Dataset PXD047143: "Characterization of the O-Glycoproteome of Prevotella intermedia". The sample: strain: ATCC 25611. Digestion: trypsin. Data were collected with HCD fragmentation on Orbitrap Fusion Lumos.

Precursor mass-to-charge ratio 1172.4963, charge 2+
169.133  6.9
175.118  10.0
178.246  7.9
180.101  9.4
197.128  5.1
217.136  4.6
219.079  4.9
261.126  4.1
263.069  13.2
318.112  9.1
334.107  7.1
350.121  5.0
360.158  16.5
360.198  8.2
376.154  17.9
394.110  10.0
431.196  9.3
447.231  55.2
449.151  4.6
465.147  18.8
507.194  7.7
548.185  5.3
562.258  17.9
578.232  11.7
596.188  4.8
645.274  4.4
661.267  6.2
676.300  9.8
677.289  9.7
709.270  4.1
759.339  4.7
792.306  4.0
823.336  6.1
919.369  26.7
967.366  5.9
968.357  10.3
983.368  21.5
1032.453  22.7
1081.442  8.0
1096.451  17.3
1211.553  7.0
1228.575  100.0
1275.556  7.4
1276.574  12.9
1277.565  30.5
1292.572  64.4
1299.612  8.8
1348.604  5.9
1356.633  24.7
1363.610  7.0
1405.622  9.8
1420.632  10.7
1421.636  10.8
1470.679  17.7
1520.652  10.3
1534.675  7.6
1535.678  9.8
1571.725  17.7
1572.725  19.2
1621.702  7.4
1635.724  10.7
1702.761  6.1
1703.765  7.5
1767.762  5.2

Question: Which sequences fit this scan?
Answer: IM(ox)DMAMTNGAPVIC(cam)M(ox)NDSGGAR (0.90); or IMDM(ox)AMTNGAPVIC(cam)M(ox)NDSGGAR (0.05)
Localization is not certain.

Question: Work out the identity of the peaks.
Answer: y1 at 175.118, y4 at 360.198, y5 at 447.231, y6 at 562.258, y7 at 676.300, y8 at 823.336, y9 at 983.368, y10 at 1096.451, y12 at 1292.572, y13 at 1363.610, y14 at 1420.632, y15 at 1534.675, y16 at 1635.724, b2 at 261.126, b3 at 376.154, b4 at 507.194, b5 at 578.232, b6 at 709.270, y8-CH4SO at 759.339, y9-CH4SO at 919.369, y10-CH4SO at 1032.453, y12-CH4SO at 1228.575, y12-NH3 at 1275.556, y13-CH4SO at 1299.612, y14-CH4SO at 1356.633, y15-CH4SO at 1470.679, y16-CH4SO at 1571.725, y17-CH4SO at 1702.761, b2-CH4SO at 197.128, b6-CH4SO at 645.274, b7-H2O at 792.306, internal DMA at 318.112, internal M(ox)DM at 394.110, internal DMAM at 449.151, internal M(ox)DMA at 465.147, y14 iso1 at 1421.636, y15 iso1 at 1535.678, y16-CH4SO iso1 at 1572.725, y17-CH4SO iso1 at 1703.765

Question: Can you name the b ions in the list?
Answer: b2, b3, b4, b5 and b6.

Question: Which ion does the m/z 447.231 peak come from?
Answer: Peak m/z 447.231 -> y5: the last 5 residues (SGGAR), charge 1+.